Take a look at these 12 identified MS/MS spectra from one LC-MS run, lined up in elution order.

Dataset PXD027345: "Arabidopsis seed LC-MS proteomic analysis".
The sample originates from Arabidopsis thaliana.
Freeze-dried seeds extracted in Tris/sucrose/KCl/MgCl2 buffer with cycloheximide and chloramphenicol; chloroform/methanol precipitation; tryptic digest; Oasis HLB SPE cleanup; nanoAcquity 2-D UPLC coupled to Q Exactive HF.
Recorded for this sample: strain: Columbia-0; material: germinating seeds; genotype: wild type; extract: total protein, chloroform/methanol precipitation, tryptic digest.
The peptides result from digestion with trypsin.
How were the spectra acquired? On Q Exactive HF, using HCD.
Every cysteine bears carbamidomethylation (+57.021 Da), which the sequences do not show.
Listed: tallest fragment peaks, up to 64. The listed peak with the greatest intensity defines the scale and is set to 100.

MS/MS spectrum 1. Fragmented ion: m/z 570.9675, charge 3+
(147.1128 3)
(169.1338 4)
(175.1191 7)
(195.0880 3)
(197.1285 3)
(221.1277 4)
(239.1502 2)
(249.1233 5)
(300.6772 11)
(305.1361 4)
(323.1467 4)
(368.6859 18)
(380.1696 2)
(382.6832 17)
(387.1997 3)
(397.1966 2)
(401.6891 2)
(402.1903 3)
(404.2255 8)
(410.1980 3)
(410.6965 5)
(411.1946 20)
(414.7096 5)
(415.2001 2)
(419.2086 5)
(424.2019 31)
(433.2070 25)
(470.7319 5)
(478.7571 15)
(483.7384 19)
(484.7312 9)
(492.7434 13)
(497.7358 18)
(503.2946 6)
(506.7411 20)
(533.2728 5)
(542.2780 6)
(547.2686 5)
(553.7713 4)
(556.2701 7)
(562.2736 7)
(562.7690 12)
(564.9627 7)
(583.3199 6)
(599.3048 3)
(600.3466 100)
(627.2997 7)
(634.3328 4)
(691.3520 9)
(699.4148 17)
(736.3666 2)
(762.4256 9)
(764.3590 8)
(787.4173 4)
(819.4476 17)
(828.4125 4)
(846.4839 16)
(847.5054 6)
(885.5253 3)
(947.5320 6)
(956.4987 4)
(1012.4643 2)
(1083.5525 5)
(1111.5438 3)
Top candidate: HFRGEHTFVPVTQR
Confidence: very high, 99%
Explained intensity: 55%; Residues the ladder does not order: F2-E5, T12-Q13
Marked peaks:
y5+	600.3466
b7++	433.2070
b8++	506.7411
b8-H2O++	497.7358
y6+	699.4148
b6++	382.6832
y7+	846.4839
y5++	300.6772
y3+	404.2255
b6+	764.3590
y1+	175.1191
b5+	627.2997
b9++	556.2701
precursor-H2O+++	564.9627
y8+	947.5320
y5-NH3+	583.3199
y4+	503.2946
b9-H2O++	547.2686
a9+	1083.5525
int(TF)	249.1233
y13++	787.4173
int(VP-CO)	169.1338
int(TF-CO)	221.1277
b9+	1111.5438
a5+	599.3048
y3-NH3+	387.1997
int(VP)	197.1285
a6+	736.3666

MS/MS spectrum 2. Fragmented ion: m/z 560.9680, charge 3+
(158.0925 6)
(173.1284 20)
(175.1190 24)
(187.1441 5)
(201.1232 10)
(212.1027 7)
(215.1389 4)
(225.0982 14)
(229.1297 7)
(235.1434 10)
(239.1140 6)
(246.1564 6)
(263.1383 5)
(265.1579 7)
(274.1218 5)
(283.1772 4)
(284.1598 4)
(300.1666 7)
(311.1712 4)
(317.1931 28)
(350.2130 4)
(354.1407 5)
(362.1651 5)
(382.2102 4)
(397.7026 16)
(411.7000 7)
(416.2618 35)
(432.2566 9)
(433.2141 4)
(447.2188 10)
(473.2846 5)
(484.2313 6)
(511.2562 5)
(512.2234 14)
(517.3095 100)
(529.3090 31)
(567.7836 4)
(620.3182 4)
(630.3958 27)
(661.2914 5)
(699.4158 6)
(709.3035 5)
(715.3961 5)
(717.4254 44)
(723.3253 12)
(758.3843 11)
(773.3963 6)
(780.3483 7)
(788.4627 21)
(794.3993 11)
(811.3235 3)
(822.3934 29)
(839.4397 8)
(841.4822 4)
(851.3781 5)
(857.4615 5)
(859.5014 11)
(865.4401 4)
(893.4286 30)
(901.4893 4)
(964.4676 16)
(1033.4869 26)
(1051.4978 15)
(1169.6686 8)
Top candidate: LCTHPGGVAASLTVAAR
Confidence: very high, 99%
Explained intensity: 75%; Residues the ladder does not order: L1-C2, T3-H4, P5-G7
Marked peaks:
y5+	517.3095
y7+	717.4254
y4+	416.2618
b9+	893.4286
b8+	822.3934
y3+	317.1931
y6+	630.3958
b11-H2O+	1033.4869
y1+	175.1190
y8+	788.4627
int(SL-CO)	173.1284
b10+	964.4676
b11+	1051.4978
b4+	512.2234
b7+	723.3253
a8+	794.3993
y9+	859.5014
int(SL)	201.1232
b9++	447.2188
y13+	1169.6686
int(PGG)	212.1027
y2-NH3+	229.1297
y3-NH3+	300.1666
b8++	411.7000
y1-NH3+	158.0925
int(TH)	239.1140
a4+	484.2313
y2+	246.1564
y7-H2O+	699.4158
b7++	362.1651
b2+	274.1218
int(LT-CO)	187.1441
int(PGGV)	311.1712
int(LT)	215.1389
y7-H2O++	350.2130
y9-H2O+	841.4822
int(PGGVA)	382.2102
a9+	865.4401

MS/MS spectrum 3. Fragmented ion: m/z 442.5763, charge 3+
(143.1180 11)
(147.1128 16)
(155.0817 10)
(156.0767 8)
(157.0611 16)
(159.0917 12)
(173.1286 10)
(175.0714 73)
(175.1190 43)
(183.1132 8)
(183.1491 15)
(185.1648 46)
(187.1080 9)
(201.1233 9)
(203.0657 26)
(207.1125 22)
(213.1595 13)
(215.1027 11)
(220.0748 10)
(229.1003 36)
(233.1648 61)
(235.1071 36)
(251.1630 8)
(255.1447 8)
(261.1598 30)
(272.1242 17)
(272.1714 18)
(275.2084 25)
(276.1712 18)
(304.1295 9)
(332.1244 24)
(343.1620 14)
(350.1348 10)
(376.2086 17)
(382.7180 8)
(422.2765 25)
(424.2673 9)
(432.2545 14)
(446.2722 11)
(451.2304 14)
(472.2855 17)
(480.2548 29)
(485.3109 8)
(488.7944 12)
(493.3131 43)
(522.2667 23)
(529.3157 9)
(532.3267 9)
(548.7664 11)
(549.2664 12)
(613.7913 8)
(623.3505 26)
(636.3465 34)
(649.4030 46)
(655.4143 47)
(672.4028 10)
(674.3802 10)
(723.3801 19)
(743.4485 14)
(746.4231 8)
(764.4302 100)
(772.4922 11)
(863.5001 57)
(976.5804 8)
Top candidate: DSFLVDGVAFKK
Confidence: very high, 99%
Explained intensity: 39%; Organism: Arabidopsis thaliana; Residues the ladder does not order: D1-S2, G7-V8
Marked peaks:
y7+	764.4302
a2+	175.0714
y8+	863.5001
y6+	649.4030
y4+	493.3131
b2+	203.0657
y3+	422.2765
y2+	275.2084
b3-H2O+	332.1244
int(VDG)	272.1242
y1+	147.1128
y8++	432.2545
int(DGVA)	343.1620
y9++	488.7944
b3+	350.1348
y7++	382.7180
y7-H2O+	746.4231
y9+	976.5804

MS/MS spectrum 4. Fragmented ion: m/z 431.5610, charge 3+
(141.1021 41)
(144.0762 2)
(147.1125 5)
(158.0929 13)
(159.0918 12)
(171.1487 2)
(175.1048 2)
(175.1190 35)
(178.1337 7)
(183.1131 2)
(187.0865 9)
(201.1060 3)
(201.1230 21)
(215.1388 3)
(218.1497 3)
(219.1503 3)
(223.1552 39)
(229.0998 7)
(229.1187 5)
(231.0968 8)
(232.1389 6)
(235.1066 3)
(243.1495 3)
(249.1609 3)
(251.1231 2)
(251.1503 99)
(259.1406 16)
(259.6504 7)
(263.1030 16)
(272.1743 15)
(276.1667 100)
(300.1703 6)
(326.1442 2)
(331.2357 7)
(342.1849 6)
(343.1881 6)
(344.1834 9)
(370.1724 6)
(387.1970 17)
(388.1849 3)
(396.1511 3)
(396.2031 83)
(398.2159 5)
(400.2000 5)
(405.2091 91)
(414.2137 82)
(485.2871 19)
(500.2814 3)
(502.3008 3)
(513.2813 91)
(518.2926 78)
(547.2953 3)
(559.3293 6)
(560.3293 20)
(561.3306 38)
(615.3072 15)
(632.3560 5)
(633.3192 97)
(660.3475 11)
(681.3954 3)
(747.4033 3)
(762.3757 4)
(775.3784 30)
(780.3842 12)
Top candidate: HLYVFDLETR
Confidence: very high, 99%
Explained intensity: 80%; Residues the ladder does not order: H1-L2
Marked peaks:
y2+	276.1667
b2+	251.1503
y5+	633.3192
y3+	405.2091
b4+	513.2813
b3-H2O+	396.2031
b3+	414.2137
y4+	518.2926
a2+	223.1552
y1+	175.1190
b6+	775.3784
int(DL-CO)	201.1230
a4+	485.2871
y3-H2O+	387.1970
int(FD)	263.1030
y2-NH3+	259.1406
y5-H2O+	615.3072
y1-NH3+	158.0929
y6+	780.3842
b5+	660.3475
int(LET)	344.1834
int(ET)	231.0968
y4++	259.6504
int(DL)	229.1187
a5+	632.3560
y6-H2O+	762.3757
y4-H2O+	500.2814
int(FD-CO)	235.1066

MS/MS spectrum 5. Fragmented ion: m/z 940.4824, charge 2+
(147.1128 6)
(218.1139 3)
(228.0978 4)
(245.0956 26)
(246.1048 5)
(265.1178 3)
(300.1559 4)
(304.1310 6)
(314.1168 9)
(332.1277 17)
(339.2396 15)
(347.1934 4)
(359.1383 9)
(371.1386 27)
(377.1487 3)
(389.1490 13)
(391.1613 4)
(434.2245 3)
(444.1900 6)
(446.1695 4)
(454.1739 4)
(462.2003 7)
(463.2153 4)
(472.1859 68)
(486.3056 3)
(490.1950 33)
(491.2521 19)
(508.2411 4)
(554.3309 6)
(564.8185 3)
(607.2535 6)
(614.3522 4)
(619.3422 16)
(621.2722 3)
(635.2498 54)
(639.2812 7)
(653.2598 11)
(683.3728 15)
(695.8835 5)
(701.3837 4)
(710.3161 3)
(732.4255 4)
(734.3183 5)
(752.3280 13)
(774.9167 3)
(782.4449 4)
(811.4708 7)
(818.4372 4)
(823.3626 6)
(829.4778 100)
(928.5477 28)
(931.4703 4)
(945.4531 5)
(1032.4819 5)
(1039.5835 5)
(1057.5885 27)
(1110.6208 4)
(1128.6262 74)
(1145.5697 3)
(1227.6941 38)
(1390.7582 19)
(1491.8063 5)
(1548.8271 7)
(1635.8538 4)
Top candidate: (ac)-AMSGTYVAEVPLKGSAEK
Confidence: very high, 99%
Explained intensity: 85%; Residues the ladder does not order: A1-M2, K13-G14, A16-E17
Marked peaks:
y8+	829.4778
y11+	1128.6262
b5-H2O+	472.1859
b6-H2O+	635.2498
y12+	1227.6941
b5+	490.1950
y9+	928.5477
b4-H2O+	371.1386
y10+	1057.5885
b2+	245.0956
y13+	1390.7582
b3+	332.1277
y6+	619.3422
int(PLK)	339.2396
b7+	752.3280
b4+	389.1490
b6+	653.2598
b3-H2O+	314.1168
y8-H2O+	811.4708
y15+	1548.8271
a5+	462.2003
a3+	304.1310
b8+	823.3626
y1+	147.1128
int(PLKGSA)	554.3309
y14+	1491.8063
y13++	695.8835
b7-H2O+	734.3183
y10-H2O+	1039.5835
int(YVAE)	463.2153
y16+	1635.8538
y11-H2O+	1110.6208
int(VAE)	300.1559
precursor-H2O++	931.4703
y16++	818.4372
y7+	732.4255
y12++	614.3522
y3+	347.1934
y15++	774.9167
y11++	564.8185
y4+	434.2245
int(MSGT)	377.1487
int(TY)	265.1178

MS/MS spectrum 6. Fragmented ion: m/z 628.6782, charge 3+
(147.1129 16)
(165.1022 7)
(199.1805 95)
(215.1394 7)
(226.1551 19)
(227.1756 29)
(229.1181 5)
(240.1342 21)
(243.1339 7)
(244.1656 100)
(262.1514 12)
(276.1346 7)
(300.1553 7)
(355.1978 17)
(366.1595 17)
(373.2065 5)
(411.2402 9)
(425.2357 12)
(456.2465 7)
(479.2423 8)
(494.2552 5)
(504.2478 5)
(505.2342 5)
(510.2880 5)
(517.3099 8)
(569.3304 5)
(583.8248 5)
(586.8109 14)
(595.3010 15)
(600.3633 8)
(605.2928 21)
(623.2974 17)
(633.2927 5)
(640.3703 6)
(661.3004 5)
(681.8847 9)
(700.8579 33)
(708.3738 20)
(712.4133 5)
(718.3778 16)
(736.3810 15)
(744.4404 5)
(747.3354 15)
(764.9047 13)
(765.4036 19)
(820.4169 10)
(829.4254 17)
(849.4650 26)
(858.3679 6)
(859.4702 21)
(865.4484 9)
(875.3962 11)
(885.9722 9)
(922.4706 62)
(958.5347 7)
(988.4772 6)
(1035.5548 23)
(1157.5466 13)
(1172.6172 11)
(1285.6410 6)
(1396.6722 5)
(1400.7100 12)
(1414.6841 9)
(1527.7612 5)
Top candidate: IIEKPMHIGFLTMEPK
Confidence: very high, 99%
Explained intensity: 71%; Residues the ladder does not order: P5-M6
Marked peaks:
y2+	244.1656
a2+	199.1805
y8+	922.4706
y12++	700.8579
b2+	227.1756
b7+	849.4650
y9+	1035.5548
y5+	605.2928
y2-H2O+	226.1551
y13++ M+1	765.4036
y14++	829.4254
int(PMH)	366.1595
y3-H2O+	355.1978
y1+	147.1129
y6+	718.3778
y10++	586.8109
y13++	764.9047
y12+	1400.7100
b7++	425.2357
y10+	1172.6172
y14-H2O++	820.4169
y15++	885.9722
y7+	865.4484
b12-H2O++	681.8847
int(PMHI)	479.2423
int(LT)	215.1394
int(IE)	243.1339
y11-H2O+	1285.6410
b11++	640.3703
b9++	510.2880
y4+	504.2478
y3+	373.2065
int(KPMH)	494.2552
b10++	583.8248
b6+	712.4133

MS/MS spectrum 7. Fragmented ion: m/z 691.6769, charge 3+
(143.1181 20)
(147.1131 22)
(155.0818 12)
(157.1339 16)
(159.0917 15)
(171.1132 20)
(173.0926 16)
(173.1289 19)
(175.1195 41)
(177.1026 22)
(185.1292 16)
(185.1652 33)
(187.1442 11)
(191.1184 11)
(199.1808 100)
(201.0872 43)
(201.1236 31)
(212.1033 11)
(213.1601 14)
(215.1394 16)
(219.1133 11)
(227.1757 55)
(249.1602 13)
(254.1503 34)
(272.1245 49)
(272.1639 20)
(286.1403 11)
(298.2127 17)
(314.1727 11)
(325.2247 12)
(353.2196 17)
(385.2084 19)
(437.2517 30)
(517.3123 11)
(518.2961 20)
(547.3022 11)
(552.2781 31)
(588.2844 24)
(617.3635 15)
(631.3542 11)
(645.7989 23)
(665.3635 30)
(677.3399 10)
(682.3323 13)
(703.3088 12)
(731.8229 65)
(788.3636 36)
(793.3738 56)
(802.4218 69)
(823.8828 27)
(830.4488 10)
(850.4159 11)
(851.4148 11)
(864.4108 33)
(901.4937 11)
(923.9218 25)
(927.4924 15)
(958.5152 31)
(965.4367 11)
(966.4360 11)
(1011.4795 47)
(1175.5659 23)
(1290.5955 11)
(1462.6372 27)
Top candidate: LIAEALGDDGCGVHLDYVR
Confidence: very high, 99%
Explained intensity: 59%; Residues the ladder does not order: G10-C11, Y17-V18
Marked peaks:
a2+	199.1808
y6+	802.4218
y13++	731.8229
b2+	227.1757
int(AEA)	272.1245
int(AE)	201.0872
y1+	175.1195
y14++	788.3636
y8+	958.5152
y4+	552.2781
y3+	437.2517
y5+	665.3635
y13+	1462.6372
y15++	823.8828
y17++	923.9218
y10++	588.2844
y11++	645.7989
y10+	1175.5659
int(LG)	171.1132
int(LG-CO)	143.1181
int(IAEA)	385.2084
b3+	298.2127
int(IA-CO)	157.1339
int(IA)	185.1292
int(AE-CO)	173.0926
y12++	703.3088
int(LGD)	286.1403
y11+	1290.5955
int(IAE)	314.1727
y7+	901.4937

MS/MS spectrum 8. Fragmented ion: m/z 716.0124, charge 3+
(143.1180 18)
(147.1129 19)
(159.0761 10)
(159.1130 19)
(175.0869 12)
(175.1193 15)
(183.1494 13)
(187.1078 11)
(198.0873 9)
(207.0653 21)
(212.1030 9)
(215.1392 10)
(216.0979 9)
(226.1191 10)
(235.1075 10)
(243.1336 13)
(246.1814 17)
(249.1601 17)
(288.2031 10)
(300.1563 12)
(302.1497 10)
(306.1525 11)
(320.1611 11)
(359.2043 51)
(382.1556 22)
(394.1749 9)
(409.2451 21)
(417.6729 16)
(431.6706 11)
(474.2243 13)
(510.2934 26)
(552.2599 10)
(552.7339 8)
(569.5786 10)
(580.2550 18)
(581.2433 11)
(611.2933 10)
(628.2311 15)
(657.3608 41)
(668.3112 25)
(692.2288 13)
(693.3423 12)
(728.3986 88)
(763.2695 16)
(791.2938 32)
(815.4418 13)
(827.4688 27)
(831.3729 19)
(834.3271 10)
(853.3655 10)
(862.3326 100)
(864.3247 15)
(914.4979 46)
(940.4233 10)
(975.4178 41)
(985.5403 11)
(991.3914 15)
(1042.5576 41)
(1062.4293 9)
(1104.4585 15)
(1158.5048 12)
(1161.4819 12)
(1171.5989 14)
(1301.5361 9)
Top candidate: AVCHCYALEGASVAFTYVK
Confidence: very high, 99%
Explained intensity: 62%; Residues the ladder does not order: A1-C5
Marked peaks:
b7+	862.3326
y6+	728.3986
y8+	914.4979
y10+	1042.5576
b8+	975.4178
y5+	657.3608
b6+	791.2938
y7+	827.4688
y4+	510.2934
y3+	409.2451
int(SV-CO)	159.1130
y1+	147.1129
a2+	143.1180
y2+	246.1814
b9+	1104.4585
b5+	628.2311
y11+	1171.5989
int(LE)	243.1336
int(LEG)	300.1563
b10+	1161.4819
b10++	581.2433
int(SV)	187.1078
int(AFT)	320.1611
b7++	431.6706
y9+	985.5403
int(AFT-H2O)	302.1497
int(AS)	159.0761
int(LE-CO)	215.1392
int(YA)	235.1075
b12-H2O+	1301.5361
int(GAS)	216.0979
int(GAS-H2O)	198.0873
b9++	552.7339

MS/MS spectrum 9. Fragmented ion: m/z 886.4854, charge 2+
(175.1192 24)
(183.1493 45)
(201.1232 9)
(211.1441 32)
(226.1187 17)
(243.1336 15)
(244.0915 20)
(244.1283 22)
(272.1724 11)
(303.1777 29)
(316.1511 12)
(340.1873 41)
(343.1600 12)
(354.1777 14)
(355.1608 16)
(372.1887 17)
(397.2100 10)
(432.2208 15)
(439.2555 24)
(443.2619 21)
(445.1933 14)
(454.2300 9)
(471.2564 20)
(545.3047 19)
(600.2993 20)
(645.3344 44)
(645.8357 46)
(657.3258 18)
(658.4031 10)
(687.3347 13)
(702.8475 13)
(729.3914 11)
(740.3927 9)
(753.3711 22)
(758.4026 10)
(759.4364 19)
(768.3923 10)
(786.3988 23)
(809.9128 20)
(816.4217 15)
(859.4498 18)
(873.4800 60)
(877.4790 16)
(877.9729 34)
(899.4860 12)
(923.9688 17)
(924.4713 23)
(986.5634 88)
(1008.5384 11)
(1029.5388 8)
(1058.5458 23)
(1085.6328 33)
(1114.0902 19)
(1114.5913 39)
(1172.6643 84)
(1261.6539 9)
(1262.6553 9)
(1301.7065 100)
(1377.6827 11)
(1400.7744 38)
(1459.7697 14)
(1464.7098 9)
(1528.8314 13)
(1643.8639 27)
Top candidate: KDQVESVINTIIEGAR
Confidence: very high, 99%
Explained intensity: 59%; Organism: Arabidopsis thaliana; Residues the ladder does not order: T10-I11, G14-A15
Marked peaks:
y12+	1301.7065
y9+	986.5634
y11+	1172.6643
y8+	873.4800
y13+	1400.7744
precursor-NH3++	877.9729
y10+	1085.6328
y3+	303.1777
y15+	1643.8639
y1+	175.1192
b7+	786.3988
b2+	244.1283
a4+	443.2619
b4+	471.2564
b5+	600.2993
int(DQ)	244.0915
y7+	759.4364
y5+	545.3047
b3+	372.1887
b2-H2O+	226.1187
b3-NH3+	355.1608
precursor-H2O++	877.4790
int(IE)	243.1336
y4+	432.2208
b3-H2O+	354.1777
b6+	687.3347
y14+	1528.8314
b8+	899.4860
int(VES)	316.1511
int(DQV)	343.1600
b7-H2O+	768.3923
a7+	758.4026
b4-NH3+	454.2300

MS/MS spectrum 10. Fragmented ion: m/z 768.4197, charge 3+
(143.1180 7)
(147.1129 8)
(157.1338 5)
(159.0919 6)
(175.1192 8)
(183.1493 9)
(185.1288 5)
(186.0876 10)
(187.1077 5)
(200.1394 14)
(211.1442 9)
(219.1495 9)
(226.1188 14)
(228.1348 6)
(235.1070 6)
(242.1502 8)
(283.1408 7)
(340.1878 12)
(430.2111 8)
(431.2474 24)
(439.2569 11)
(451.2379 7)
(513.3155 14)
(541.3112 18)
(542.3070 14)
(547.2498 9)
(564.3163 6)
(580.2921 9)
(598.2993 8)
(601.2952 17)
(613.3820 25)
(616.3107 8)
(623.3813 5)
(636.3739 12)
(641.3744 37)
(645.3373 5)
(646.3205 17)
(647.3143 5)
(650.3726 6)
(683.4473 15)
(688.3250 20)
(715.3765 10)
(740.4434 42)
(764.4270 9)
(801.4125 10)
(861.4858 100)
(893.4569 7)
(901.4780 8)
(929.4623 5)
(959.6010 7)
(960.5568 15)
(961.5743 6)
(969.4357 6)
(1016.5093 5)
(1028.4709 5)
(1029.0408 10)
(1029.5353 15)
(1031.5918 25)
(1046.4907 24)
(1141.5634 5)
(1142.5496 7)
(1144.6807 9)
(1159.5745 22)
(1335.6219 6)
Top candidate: VFDGQVSQGQLIAVPQGFSVVK
Confidence: very high, 99%
Explained intensity: 40%; Residues the ladder does not order: V1-Q5, S7-Q10, G17-V21
Marked peaks:
y8+	861.4858
y10+	1031.5918
b10+	1046.4907
y8++	431.2474
b11+	1159.5745
b6+	646.3205
y9+	960.5568
y6+	636.3739
b5+	547.2498
y11+	1144.6807
a2+	219.1495
y7+	764.4270
int(PQGF)	430.2111
y1+	147.1129
int(PQGFSV)	616.3107
int(PQG)	283.1408
b11-NH3+	1142.5496
b10-H2O+	1028.4709
b11-H2O+	1141.5634

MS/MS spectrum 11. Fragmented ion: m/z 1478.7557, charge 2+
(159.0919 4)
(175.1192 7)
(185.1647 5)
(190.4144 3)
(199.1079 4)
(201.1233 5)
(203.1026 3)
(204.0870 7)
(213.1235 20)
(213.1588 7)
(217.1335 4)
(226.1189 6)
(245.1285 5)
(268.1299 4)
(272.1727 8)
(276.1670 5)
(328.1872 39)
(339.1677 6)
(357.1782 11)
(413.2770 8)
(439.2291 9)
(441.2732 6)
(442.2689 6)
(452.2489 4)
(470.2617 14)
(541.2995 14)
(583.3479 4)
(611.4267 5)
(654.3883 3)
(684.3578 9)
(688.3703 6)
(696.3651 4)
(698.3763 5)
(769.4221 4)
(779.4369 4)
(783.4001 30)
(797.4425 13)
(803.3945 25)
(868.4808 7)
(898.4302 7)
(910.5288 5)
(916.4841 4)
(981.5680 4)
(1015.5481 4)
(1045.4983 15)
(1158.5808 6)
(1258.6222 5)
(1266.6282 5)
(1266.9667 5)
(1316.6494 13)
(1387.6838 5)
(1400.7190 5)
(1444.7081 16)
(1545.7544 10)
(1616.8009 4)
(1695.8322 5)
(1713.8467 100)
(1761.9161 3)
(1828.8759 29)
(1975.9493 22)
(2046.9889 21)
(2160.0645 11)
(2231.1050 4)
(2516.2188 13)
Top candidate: IVDIPTSALAFDPATGAGTIFDSGTVYTR
Confidence: very high, 99%
Explained intensity: 74%; Residues the ladder does not order: I1-V2, P5-S7, G18-T19, G24-V26
Marked peaks:
y17+	1713.8467
b3+	328.1872
y7+	783.4001
y18+	1828.8759
y19+	1975.9493
y20+	2046.9889
y14+	1444.7081
y9+	1045.4983
int(PTSALA)	541.2995
int(PTSAL)	470.2617
b8+	797.4425
y12+	1316.6494
y25+	2516.2188
int(PTSA)	357.1782
y21+	2160.0645
y15+	1545.7544
y3+	439.2291
a4+	413.2770
y1+	175.1192
b2+	213.1588
y8+	898.4302
y10+	1158.5808
b4+	441.2732
y17-H2O+	1695.8322
y13+	1387.6838
b9+	910.5288
int(TV)	201.1233
y25++	1258.6222
a2+	185.1647
y2+	276.1670
b10+	981.5680
y22+	2231.1050
y16+	1616.8009
int(PT)	199.1079
y6+	696.3651
b8-H2O+	779.4369

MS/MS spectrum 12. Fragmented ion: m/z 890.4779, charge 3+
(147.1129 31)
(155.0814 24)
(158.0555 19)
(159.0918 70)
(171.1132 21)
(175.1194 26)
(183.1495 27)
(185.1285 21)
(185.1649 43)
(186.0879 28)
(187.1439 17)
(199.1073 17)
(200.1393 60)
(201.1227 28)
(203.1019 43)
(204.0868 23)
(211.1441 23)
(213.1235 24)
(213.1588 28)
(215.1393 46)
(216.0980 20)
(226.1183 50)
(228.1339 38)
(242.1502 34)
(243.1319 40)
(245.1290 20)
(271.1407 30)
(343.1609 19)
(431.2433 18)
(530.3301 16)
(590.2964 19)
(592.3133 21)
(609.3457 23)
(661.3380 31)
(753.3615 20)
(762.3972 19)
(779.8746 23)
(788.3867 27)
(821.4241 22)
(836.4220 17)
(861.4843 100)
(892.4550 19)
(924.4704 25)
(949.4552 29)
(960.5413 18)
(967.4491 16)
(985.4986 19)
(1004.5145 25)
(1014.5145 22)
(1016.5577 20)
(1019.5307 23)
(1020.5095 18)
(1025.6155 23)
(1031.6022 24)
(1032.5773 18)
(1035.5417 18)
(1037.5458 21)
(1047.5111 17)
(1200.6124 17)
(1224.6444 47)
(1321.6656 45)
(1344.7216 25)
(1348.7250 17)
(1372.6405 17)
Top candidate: IELGGDVHITIVTPGYIESELTQGK
Confidence: high, 90%
Explained intensity: 19%; Residues the ladder does not order: I1-E2, L3-H8, I9-T10, I11-T13, P14-Y16, I17-E18, S19-G24
Marked peaks:
b23-H2O++	1224.6444
a2+	215.1393
y12+	1321.6656
b2+	243.1319
y1+	147.1129
y12++	661.3380
y9+	1004.5145
b8+	821.4241
y7+	762.3972
b10+	1035.5417
b13+	1348.7250